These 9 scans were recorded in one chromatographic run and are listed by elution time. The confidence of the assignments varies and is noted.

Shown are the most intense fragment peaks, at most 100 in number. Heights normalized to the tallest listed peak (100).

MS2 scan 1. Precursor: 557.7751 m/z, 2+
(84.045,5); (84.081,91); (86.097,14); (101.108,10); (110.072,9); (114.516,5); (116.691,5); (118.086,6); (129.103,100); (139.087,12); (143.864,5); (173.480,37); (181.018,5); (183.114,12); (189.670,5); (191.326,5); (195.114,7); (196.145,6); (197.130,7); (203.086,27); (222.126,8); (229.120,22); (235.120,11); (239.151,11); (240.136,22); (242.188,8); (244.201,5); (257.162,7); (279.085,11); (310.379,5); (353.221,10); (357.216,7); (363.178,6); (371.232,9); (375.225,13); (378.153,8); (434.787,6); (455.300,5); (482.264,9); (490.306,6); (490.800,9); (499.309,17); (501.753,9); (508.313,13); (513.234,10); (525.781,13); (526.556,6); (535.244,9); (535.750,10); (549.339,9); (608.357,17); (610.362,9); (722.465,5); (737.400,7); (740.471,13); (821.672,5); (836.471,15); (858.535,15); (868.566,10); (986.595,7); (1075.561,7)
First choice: MM[+15.9949]VEPHQKV
Probability: 35%
Runners-up: M[+15.9949]MVEPHQKV (30%)
The site of the modification is ambiguous.
Interpreted peaks for the leading candidate: 118.086 y1 | 608.357 y5 | 737.400 y6 | 836.471 y7 | 279.085 b2 | 378.153 b3 | 357.216 y3-NH3 | 525.781 prec-CH4SO²⁺ | 84.045 Imm-E-H2O | 84.081 Imm-K-NH3 | 101.108 Imm-K | 110.072 Imm-H

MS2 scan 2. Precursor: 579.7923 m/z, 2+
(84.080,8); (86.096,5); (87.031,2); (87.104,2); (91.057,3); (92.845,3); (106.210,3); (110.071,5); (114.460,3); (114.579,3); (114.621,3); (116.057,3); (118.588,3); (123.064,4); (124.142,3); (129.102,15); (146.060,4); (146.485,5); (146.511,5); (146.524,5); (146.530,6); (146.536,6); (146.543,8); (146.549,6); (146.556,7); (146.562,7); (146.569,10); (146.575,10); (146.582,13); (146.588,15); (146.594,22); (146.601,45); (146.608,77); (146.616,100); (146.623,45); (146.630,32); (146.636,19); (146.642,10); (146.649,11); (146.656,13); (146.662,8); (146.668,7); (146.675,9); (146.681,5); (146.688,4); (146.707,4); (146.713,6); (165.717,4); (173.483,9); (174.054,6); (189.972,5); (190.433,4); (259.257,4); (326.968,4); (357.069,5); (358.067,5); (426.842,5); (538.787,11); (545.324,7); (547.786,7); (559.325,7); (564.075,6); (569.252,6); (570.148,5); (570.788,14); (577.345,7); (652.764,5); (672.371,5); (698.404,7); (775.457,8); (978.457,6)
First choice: no peptide assigned

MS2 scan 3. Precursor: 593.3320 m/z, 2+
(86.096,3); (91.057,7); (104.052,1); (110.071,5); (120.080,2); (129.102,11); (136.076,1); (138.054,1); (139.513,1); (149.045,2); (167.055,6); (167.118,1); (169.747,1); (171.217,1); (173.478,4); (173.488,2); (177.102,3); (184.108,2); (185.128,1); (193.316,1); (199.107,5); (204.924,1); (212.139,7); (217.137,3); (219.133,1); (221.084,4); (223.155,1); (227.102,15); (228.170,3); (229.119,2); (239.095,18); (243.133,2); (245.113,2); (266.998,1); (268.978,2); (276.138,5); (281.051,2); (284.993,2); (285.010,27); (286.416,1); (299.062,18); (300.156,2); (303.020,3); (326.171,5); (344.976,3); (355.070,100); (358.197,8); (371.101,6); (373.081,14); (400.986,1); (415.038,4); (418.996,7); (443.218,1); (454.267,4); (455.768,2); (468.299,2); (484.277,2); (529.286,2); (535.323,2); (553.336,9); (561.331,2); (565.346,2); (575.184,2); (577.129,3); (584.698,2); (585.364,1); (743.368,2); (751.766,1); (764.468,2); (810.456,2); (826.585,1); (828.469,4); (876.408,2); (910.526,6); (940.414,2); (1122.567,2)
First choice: KM[+15.9949]PEVKVPEI
Probability: 90%
Interpreted peaks: 358.197 y3 | 585.364 y5 | 910.526 y8 | 455.768 y8²⁺ | 529.286 y9²⁺ | 276.138 b2 | 828.469 b7 | 243.133 y2-H2O | 212.139 b2-CH4SO | 764.468 b7-CH4SO | 810.456 b7-H2O | 561.331 prec-CH4SO²⁺ | 86.096 Imm-L/I | 104.052 Imm-M

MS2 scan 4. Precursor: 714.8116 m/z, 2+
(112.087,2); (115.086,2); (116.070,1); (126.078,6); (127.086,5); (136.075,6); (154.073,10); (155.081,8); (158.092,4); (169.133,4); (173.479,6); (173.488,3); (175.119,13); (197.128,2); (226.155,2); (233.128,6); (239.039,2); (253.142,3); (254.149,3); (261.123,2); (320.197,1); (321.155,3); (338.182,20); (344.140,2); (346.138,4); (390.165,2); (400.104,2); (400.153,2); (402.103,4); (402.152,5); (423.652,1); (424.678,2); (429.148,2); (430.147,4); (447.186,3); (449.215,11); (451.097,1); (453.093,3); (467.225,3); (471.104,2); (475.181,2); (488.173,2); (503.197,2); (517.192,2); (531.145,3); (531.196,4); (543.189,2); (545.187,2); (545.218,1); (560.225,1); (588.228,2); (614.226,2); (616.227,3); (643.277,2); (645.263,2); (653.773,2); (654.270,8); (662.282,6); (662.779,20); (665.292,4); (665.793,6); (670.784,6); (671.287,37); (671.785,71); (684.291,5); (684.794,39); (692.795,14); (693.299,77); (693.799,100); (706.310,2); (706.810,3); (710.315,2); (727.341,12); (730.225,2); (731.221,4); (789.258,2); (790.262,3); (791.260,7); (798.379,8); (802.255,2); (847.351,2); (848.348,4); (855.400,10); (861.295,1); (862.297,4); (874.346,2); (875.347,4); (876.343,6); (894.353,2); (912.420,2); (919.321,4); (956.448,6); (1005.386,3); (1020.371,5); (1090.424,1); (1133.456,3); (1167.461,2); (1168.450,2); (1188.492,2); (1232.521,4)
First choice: none found

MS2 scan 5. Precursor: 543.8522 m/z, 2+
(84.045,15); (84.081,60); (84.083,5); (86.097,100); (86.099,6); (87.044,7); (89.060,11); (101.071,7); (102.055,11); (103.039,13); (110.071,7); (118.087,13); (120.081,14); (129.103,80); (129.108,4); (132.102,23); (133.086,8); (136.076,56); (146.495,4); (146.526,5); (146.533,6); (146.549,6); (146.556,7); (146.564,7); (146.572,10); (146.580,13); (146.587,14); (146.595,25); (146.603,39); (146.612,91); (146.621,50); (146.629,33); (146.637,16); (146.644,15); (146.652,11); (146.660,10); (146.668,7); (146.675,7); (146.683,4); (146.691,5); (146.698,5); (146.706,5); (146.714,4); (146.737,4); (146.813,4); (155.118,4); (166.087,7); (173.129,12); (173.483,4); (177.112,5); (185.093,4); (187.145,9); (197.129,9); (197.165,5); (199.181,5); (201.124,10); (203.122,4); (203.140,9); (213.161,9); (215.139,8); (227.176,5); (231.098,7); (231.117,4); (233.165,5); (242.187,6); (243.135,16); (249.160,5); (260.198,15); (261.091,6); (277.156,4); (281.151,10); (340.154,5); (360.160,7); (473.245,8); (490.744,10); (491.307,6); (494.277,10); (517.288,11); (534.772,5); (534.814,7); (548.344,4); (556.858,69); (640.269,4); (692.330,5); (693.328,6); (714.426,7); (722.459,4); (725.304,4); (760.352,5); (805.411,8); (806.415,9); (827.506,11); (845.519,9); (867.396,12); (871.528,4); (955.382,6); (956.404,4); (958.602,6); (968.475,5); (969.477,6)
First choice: KLVMEIIKL
Probability: 40%
Interpreted peaks: 132.102 y1 | 260.198 y2 | 845.519 y7 | 958.602 y8 | 242.187 b2 | 714.426 b6 | 827.506 b7 | 84.045 Imm-E-H2O | 84.081 Imm-K-NH3 | 86.097 Imm-L/I | 102.055 Imm-E

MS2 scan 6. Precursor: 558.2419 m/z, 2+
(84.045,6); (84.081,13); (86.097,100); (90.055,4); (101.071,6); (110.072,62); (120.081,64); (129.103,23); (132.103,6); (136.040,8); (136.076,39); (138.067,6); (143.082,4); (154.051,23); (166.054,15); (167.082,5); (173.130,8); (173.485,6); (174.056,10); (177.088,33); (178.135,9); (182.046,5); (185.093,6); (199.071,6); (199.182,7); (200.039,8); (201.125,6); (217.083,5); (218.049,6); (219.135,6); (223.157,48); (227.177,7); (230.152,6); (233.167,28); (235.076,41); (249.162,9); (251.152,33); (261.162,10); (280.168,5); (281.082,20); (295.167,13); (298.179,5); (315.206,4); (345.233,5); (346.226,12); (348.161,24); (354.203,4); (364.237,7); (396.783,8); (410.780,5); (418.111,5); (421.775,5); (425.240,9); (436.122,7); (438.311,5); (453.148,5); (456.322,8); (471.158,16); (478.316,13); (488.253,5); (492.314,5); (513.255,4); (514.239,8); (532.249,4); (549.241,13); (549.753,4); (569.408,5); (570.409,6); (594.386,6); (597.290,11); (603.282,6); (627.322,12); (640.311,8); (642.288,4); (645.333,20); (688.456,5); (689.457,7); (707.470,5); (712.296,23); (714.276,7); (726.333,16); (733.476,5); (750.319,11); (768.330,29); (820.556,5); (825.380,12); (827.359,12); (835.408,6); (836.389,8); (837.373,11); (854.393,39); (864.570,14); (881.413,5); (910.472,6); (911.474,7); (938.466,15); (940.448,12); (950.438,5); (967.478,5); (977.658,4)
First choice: unidentified

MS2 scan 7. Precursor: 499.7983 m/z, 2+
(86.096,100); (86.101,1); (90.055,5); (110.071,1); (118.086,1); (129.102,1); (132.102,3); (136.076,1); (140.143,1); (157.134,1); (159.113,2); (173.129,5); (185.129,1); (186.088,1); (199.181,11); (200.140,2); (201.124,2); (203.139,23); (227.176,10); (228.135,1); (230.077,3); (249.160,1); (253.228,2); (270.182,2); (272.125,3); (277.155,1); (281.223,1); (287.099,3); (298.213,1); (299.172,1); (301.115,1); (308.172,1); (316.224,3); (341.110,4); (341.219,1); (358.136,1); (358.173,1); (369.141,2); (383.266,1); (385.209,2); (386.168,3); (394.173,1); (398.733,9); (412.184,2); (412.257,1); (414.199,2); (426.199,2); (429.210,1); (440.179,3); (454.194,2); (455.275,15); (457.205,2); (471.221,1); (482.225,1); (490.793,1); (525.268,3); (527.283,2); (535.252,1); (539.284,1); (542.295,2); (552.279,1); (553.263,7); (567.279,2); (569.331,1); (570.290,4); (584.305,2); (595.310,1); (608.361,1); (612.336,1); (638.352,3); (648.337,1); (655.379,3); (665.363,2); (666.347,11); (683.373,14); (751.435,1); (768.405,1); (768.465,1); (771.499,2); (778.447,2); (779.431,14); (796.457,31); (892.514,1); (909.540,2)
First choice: ILANDGVLLA
Probability: 99%
Interpreted peaks: 90.055 y1 | 203.139 y2 | 316.224 y3 | 227.176 b2 | 298.213 b3 | 412.257 b4 | 527.283 b5 | 584.305 b6 | 683.373 b7 | 796.457 b8 | 909.540 b9 | 185.129 y2-H2O | 569.331 y6-H2O | 567.279 b6-NH3 | 665.363 b7-H2O | 666.347 b7-NH3 | 778.447 b8-H2O | 779.431 b8-NH3 | 892.514 b9-NH3 | 199.181 a2 | 655.379 a7 | 768.465 a8 | 490.793 prec-H2O²⁺ | 186.088 internal AN | 230.077 internal ND | 270.182 internal GVL | 272.125 internal DGV | 287.099 internal NDG | 299.172 internal LAN | 301.115 internal AND | 358.136 internal ANDG | 383.266 internal GVLL | 385.209 internal DGVL | 386.168 internal NDGV | 414.199 internal LAND | 86.096 Imm-L/I

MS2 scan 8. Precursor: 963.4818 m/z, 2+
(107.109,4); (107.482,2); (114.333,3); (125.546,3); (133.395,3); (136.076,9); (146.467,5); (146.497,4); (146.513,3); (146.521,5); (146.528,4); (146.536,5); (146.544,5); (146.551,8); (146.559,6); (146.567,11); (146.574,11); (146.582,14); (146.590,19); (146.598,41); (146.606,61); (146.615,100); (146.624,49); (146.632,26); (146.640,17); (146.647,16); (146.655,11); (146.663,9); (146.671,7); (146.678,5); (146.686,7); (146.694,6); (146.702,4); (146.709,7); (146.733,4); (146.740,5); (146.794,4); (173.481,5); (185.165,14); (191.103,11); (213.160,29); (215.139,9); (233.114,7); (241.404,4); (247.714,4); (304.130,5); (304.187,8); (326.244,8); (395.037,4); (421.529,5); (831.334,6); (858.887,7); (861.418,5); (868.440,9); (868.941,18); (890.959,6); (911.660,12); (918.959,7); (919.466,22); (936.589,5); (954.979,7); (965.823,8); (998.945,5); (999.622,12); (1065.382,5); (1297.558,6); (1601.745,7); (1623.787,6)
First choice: unassigned

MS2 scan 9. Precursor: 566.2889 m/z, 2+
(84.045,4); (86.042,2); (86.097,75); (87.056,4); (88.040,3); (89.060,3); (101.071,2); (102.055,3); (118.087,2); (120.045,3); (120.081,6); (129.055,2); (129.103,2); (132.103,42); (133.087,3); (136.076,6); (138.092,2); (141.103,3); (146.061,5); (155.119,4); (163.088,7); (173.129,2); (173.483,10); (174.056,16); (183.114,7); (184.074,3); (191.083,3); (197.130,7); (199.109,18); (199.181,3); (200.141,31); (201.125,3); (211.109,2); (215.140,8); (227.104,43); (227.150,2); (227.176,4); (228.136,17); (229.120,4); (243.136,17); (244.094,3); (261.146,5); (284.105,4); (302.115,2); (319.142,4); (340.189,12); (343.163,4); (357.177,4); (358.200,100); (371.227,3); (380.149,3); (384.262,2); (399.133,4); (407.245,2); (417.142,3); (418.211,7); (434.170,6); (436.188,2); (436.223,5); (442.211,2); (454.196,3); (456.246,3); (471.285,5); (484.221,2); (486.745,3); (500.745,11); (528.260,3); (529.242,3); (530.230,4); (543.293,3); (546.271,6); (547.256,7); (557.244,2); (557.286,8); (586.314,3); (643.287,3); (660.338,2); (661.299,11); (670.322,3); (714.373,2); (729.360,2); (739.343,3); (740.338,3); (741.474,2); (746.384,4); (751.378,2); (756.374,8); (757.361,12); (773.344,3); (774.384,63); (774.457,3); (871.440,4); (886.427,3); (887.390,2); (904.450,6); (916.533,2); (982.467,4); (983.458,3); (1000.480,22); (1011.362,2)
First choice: unknown

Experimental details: Source organism: Homo sapiens. The study characterises the HLA class I immunopeptidome of an Ewing sarcoma cell line expressing HLA-A*02:01 to find presented epitopes of the tumour-associated antigen LOXHD1. Cells were analysed before and after interferon gamma exposure, and the eluted peptides were fractionated into pools before LC-MS. Recorded for this sample: run type: fraction series; strain: SK-N-MC expressing HLA-A*02:01; material: cells; health: Ewing sarcoma; treatment: interferon gamma; dose: 100 IU/mL; time: 24 h; extract: HLA class I peptides (bb7.2 immunoprecipitation); fraction: 2. A protease was not used on the sample before the peptides were measured. The peptide ions were fragmented by HCD; the mass spectrometer was Orbitrap Fusion.